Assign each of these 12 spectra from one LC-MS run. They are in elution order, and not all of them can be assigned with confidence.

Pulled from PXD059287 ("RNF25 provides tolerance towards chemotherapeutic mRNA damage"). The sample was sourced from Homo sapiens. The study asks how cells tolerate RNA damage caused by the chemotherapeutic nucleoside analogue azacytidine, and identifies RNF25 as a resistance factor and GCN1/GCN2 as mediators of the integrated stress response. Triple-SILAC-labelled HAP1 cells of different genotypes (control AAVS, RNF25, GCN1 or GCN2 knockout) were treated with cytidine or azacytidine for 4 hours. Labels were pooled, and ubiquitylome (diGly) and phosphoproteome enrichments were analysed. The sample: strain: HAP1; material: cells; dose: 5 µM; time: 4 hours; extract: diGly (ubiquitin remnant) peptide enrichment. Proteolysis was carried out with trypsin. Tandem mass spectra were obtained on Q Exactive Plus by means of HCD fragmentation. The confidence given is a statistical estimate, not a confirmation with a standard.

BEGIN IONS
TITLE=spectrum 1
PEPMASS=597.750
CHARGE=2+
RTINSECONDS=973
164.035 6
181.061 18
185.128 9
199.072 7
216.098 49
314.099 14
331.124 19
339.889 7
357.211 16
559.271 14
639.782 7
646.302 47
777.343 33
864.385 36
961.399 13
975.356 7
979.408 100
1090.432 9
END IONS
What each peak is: 185.128 -> y1 | 357.211 -> y3 | 559.271 -> y5 | 646.302 -> y6 | 777.343 -> y7 | 979.408 -> y9 | 216.098 -> b2 | 331.124 -> b3 | 961.399 -> y9-18 | 1090.432 -> y10-17 | 199.072 -> b2-17 | 314.099 -> b3-17
Plausible peptides:
  SQDSMSSDTAR[Label:13C(6)15N(4)] - 0.99
Elemental formula: C37[13C]6H73N11[15N]4O22S | Calculated mass: 1193.4858 Da | Explained intensity: 80% | Cleavages seen: 7 of 10 | Taxon: Homo sapiens

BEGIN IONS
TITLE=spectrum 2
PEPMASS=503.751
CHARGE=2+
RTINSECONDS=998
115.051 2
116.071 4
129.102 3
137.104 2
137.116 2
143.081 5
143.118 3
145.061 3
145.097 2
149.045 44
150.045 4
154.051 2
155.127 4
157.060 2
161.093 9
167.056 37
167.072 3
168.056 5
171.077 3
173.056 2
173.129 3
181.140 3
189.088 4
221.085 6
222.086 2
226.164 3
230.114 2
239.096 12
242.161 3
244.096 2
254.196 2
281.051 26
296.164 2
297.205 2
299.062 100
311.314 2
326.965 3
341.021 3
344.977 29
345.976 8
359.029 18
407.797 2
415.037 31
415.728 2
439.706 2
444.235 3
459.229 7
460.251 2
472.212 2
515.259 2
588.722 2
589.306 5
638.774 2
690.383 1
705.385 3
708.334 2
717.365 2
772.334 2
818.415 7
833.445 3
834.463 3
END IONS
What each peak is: 155.127 -> y1 | 226.164 -> y2 | 297.205 -> y3 | 589.306 -> y5 | 717.365 -> y6 | 818.415 -> y7 | 189.088 -> b2 | 137.116 -> y1-18 | 171.077 -> b2-18 | 161.093 -> a2
Plausible peptides:
  TSTQEYAAK[Label:13C(6)15N(2)] - 0.85
Elemental formula: C36[13C]6H67N9[15N]2O17 | Calculated mass: 1005.4858 Da | Explained intensity: 9% | Cleavages seen: 6 of 8 | Taxon: Homo sapiens

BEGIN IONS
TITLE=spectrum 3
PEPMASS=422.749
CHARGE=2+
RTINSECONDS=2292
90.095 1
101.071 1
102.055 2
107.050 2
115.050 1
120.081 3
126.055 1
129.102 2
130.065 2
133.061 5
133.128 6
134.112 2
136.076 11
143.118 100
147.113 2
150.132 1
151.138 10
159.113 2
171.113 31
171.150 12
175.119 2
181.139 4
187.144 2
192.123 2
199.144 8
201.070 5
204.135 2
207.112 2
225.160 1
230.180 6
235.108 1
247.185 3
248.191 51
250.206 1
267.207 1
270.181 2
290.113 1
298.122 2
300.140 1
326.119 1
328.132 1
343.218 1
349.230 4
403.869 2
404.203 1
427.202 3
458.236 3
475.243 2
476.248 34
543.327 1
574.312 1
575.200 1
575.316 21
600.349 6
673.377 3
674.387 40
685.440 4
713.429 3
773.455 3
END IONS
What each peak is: 151.138 -> y1 | 248.191 -> y2 | 476.248 -> y3 | 575.316 -> y4 | 674.387 -> y5 | 773.455 -> y6 | 171.113 -> b2 | 270.181 -> b3 | 133.128 -> y1-18 | 134.112 -> y1-17 | 230.180 -> y2-18 | 458.236 -> y3-18 | 143.118 -> a2 | 171.150 -> int. VV-28 | 199.144 -> int. VV | 298.122 -> int. C[+125.0477]P-28 | 300.140 -> int. VC[+125.0477]-28 | 326.119 -> int. C[+125.0477]P | 328.132 -> int. VC[+125.0477] | 427.202 -> int. VVC[+125.0477]
Plausible peptides:
  AVVVC[+125.0477]PK[+4.0251] - 0.90
Taxon: Homo sapiens

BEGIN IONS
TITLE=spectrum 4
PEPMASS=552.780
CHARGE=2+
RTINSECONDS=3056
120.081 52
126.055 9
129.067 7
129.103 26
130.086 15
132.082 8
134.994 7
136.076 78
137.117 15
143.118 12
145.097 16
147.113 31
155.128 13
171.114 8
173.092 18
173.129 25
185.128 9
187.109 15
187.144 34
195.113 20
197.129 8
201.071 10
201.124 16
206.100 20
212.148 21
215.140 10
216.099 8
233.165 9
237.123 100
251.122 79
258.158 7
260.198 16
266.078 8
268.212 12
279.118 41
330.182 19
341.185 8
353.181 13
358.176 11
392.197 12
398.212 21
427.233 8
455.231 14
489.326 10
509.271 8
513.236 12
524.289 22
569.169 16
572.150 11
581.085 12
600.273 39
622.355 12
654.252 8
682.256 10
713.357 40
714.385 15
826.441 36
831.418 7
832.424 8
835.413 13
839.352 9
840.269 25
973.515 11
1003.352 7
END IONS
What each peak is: 155.128 -> y1 | 212.148 -> y2 | 341.185 -> y3 | 398.212 -> y4 | 513.236 -> y5 | 600.273 -> y6 | 713.357 -> y7 | 826.441 -> y8 | 973.515 -> y9 | 279.118 -> b2 | 392.197 -> b3 | 137.117 -> y1-18 | 251.122 -> a2 | 120.081 -> imm(F)
Plausible peptides:
  MFILSDGEGK[Label:13C(6)15N(2)] - 0.99
Elemental formula: C42[13C]6H77N9[15N]2O16S | Calculated mass: 1103.5412 Da | Explained intensity: 33% | Cleavages seen: 9 of 9 | Taxon: Homo sapiens

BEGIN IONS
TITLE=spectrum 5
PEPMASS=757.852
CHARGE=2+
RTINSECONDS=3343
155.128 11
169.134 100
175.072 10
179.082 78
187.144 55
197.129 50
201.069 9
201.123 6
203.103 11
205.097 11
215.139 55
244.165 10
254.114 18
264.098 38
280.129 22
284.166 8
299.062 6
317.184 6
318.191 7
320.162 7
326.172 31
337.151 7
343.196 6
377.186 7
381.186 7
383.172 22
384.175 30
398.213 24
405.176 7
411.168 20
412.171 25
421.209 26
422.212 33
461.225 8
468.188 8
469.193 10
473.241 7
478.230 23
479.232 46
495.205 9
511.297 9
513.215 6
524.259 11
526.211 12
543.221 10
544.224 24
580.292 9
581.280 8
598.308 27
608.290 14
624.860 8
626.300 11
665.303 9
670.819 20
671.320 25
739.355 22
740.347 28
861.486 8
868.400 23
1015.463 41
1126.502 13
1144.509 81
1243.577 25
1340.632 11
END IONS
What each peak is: 155.128 -> y1 | 398.213 -> y3 | 511.297 -> y4 | 739.355 -> y5 | 868.400 -> y6 | 1015.463 -> y7 | 1144.509 -> y8 | 1243.577 -> y9 | 1340.632 -> y10 | 670.819 -> y10^2 | 175.072 -> b2 | 381.186 -> y3-17 | 1126.502 -> y8-18 | 254.114 -> b3-18 | 326.172 -> int. PVE | 473.241 -> int. PVEF | 671.320 -> y10^2 iso1
Plausible peptides:
  SSPVEFEC[+125.0477]INEK[+8.0142] - 0.90
Taxon: Homo sapiens

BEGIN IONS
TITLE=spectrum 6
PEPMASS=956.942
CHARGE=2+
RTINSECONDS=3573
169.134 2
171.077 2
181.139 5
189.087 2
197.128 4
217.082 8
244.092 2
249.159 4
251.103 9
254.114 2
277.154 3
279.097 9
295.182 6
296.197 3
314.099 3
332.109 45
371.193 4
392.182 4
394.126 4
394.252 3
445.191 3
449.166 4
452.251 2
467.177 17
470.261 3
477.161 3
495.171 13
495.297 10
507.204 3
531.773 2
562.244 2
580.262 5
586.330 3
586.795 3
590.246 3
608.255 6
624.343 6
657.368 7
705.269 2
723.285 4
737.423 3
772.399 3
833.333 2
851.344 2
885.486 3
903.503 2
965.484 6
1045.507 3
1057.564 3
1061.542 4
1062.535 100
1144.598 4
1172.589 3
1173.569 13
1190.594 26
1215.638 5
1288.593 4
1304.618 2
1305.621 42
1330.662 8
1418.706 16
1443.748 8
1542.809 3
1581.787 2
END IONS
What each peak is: 181.139 -> y1 | 295.182 -> y2 | 394.252 -> y3 | 495.297 -> y4 | 624.343 -> y5 | 737.423 -> y6 | 965.484 -> y7 | 1062.535 -> y8 | 531.773 -> y8^2 | 1190.594 -> y9 | 1305.621 -> y10 | 1418.706 -> y11 | 217.082 -> b2 | 332.109 -> b3 | 495.171 -> b4 | 608.255 -> b5 | 723.285 -> b6 | 851.344 -> b7 | 1045.507 -> y8-17 | 1172.589 -> y9-18 | 1173.569 -> y9-17 | 586.795 -> y9-18^2 | 1288.593 -> y10-17 | 314.099 -> b3-18 | 477.161 -> b4-18 | 590.246 -> b5-18 | 705.269 -> b6-18 | 833.333 -> b7-18 | 189.087 -> a2 | 467.177 -> a4 | 580.262 -> a5 | 244.092 -> int. DQ | 249.159 -> int. YL-28 | 251.103 -> int. DY-28 | 277.154 -> int. YL | 279.097 -> int. DY | 392.182 -> int. DYL | 394.126 -> int. DDY
Plausible peptides:
  TDDYLDQPC[+125.0477]LETVNR[+6.0201] - 0.90
Taxon: Homo sapiens

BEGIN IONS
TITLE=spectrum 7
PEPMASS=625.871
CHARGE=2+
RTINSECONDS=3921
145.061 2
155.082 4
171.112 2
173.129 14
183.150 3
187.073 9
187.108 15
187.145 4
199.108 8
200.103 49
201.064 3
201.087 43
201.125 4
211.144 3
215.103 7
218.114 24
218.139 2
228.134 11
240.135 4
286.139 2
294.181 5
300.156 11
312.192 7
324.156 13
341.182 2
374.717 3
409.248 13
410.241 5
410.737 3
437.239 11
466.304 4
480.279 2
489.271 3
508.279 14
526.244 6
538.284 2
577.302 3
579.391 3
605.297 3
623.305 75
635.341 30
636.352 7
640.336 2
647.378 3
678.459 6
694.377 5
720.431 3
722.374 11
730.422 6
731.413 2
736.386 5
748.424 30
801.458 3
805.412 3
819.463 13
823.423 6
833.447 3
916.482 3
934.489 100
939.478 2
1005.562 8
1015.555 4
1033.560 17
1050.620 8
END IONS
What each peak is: 466.304 -> y4 | 579.391 -> y5 | 678.459 -> y6 | 1050.620 -> y10 | 201.125 -> b2 | 173.129 -> a2
Plausible peptides:
  SIDGSIVLPLAR[Label:13C(6)15N(4)] - 0.25

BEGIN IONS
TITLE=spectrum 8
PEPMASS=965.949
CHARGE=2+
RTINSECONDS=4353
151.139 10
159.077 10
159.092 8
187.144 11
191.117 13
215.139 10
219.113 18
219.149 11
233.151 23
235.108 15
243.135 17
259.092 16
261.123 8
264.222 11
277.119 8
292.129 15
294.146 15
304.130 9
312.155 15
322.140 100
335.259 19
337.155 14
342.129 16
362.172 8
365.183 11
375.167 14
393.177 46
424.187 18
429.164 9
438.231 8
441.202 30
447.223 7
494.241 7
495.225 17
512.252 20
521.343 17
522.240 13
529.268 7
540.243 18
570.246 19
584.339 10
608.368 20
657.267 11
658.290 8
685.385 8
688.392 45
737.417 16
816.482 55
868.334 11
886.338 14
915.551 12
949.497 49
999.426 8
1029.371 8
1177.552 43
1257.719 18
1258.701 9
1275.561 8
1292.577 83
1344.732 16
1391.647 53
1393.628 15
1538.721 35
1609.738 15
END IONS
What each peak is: 151.139 -> y1 | 264.222 -> y2 | 335.259 -> y3 | 521.343 -> y4 | 608.368 -> y5 | 737.417 -> y6 | 949.497 -> y8 | 1177.552 -> y9 | 1292.577 -> y10 | 1391.647 -> y11 | 1538.721 -> y12 | 1609.738 -> y13 | 159.077 -> b2 | 322.140 -> b3 | 393.177 -> b4 | 540.243 -> b5 | 1275.561 -> y10-17 | 304.130 -> b3-18 | 375.167 -> b4-18 | 522.240 -> b5-18 | 294.146 -> a3 | 365.183 -> a4 | 512.252 -> a5 | 191.117 -> int. AF-28 | 219.113 -> int. AF | 235.108 -> int. YA | 292.129 -> int. GYA | 342.129 -> int. PDE | 362.172 -> int. FVD | 429.164 -> int. PDES | 159.092 -> imm(W)
Plausible peptides:
  TGYAFVDC[+125.0477]PDESWALK[+4.0251] - 0.90
Taxon: Homo sapiens

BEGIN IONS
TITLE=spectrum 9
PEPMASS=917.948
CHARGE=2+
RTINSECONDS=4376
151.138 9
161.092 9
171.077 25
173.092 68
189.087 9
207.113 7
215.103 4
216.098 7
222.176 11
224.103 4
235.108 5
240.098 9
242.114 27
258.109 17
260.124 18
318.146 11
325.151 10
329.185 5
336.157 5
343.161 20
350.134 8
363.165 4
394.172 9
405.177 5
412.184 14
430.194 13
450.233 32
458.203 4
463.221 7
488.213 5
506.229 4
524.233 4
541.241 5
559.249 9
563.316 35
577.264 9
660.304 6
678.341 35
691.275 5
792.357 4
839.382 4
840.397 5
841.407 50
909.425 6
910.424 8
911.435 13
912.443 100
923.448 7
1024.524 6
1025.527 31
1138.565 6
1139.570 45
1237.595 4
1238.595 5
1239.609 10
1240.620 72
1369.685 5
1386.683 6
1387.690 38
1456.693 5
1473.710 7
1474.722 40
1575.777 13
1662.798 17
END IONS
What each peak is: 151.138 -> y1 | 222.176 -> y2 | 450.233 -> y3 | 563.316 -> y4 | 678.341 -> y5 | 841.407 -> y6 | 912.443 -> y7 | 1025.527 -> y8 | 1139.570 -> y9 | 1240.620 -> y10 | 1387.690 -> y11 | 1474.722 -> y12 | 1575.777 -> y13 | 1662.798 -> y14 | 173.092 -> b2 | 260.124 -> b3 | 923.448 -> b9 | 1369.685 -> y11-18 | 242.114 -> b3-18 | 343.161 -> b4-18 | 430.194 -> b5-18 | 577.264 -> b6-18 | 792.357 -> b8-18 | 909.425 -> precursor-17^2 | 161.092 -> int. ST-28 | 171.077 -> int. ST-18 | 189.087 -> int. ST | 207.113 -> int. SF-28 | 216.098 -> int. TN | 235.108 -> int. SF | 318.146 -> int. TSF-18 | 329.185 -> int. TNI | 336.157 -> int. TSF | 350.134 -> int. AYD | 363.165 -> int. FTN | 463.221 -> int. IAYD
Plausible peptides:
  TASTSFTNIAYDLC[+125.0477]AK[+4.0251] - 0.90
Taxon: Homo sapiens

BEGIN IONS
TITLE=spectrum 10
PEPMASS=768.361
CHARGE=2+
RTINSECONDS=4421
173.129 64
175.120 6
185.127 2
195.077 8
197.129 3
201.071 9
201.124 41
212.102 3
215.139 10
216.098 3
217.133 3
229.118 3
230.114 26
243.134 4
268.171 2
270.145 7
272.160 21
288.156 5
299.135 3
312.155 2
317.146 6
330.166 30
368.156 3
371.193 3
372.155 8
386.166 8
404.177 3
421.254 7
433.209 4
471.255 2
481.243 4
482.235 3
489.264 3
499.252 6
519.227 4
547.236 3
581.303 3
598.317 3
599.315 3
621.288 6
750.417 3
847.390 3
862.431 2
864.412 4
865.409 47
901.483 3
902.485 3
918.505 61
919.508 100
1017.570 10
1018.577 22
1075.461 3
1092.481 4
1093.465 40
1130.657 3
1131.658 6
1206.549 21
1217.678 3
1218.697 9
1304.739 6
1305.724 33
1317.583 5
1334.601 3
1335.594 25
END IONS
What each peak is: 185.127 -> y1 | 272.160 -> y2 | 621.288 -> y5 | 865.409 -> y7 | 433.209 -> y7^2 | 1093.465 -> y8 | 547.236 -> y8^2 | 1206.549 -> y9 | 1335.594 -> y10 | 201.124 -> b2 | 330.166 -> b3 | 847.390 -> y7-18 | 1075.461 -> y8-18 | 1317.583 -> y10-18 | 312.155 -> b3-18 | 173.129 -> a2 | 215.139 -> int. EI-28 | 229.118 -> int. VE | 243.134 -> int. EI
Plausible peptides:
  TVEIC[+125.0477]PFSFDSR[+10.0083] - 0.90
Taxon: Homo sapiens

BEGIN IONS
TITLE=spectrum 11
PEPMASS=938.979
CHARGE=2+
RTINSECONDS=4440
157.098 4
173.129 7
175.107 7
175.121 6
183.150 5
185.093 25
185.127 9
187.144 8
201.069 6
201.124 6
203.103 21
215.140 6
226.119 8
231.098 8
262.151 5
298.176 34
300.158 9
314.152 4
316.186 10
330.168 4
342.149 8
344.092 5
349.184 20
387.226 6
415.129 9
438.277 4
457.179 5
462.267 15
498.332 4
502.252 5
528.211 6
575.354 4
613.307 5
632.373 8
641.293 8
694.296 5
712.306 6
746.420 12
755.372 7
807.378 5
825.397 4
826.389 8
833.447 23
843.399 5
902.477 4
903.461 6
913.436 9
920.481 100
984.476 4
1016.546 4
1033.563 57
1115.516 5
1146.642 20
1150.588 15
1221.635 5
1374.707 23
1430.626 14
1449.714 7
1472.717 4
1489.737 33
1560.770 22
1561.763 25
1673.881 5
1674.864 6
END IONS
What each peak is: 175.121 -> y1 | 262.151 -> y2 | 349.184 -> y3 | 462.267 -> y4 | 575.354 -> y5 | 632.373 -> y6 | 746.420 -> y7 | 833.447 -> y8 | 920.481 -> y9 | 1033.563 -> y10 | 1146.642 -> y11 | 1374.707 -> y12 | 1489.737 -> y13 | 1560.770 -> y14 | 203.103 -> b2 | 316.186 -> b3 | 387.226 -> b4 | 502.252 -> b5 | 843.399 -> b7 | 902.477 -> y9-18 | 903.461 -> y9-17 | 1016.546 -> y10-17 | 1472.717 -> y13-17 | 185.093 -> b2-18 | 298.176 -> b3-18 | 712.306 -> b6-18 | 175.107 -> a2 | 173.129 -> int. IS-28 | 185.127 -> int. LA | 187.144 -> int. TL-28 | 201.124 -> int. IS | 215.140 -> int. TL | 300.158 -> int. LAD | 314.152 -> int. C[+125.0477]L-28 | 342.149 -> int. C[+125.0477]L | 344.092 -> int. DC[+125.0477] | 415.129 -> int. ADC[+125.0477] | 457.179 -> int. DC[+125.0477]L | 528.211 -> int. LADC[+125.0477] | 1561.763 -> y14 iso1
Plausible peptides:
  TTLADC[+125.0477]LISSNGIISSR with an M+1 precursor - 0.90
Taxon: Homo sapiens

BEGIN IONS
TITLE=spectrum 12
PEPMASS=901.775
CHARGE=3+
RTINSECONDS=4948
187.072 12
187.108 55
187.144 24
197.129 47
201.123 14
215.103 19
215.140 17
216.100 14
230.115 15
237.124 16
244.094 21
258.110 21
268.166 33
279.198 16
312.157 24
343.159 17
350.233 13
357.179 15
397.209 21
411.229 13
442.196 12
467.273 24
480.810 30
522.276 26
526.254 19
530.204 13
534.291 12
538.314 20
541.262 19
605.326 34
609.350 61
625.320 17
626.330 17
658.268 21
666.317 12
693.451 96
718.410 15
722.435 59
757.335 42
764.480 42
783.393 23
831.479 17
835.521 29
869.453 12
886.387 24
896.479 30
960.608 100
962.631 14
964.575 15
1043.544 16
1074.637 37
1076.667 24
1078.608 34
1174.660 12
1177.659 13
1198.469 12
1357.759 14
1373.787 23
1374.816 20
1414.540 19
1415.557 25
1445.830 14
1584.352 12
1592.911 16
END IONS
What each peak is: 534.291 -> y5 | 605.326 -> y6 | 718.410 -> y7 | 530.204 -> b5 | 658.268 -> b6 | 757.335 -> b7 | 886.387 -> b8 | 1414.540 -> b12
Plausible peptides:
  TDPSEQVEGNC[+125.0477]EIVNELIAASTQK with an M+3 precursor - 0.75
  TDPSEQVEGNC[+125.0477]EIVN[+0.9840]ELIAASTQK with an M+2 precursor - 0.05
A deamidated peptide is hard to tell from a heavier isotope of the unmodified one.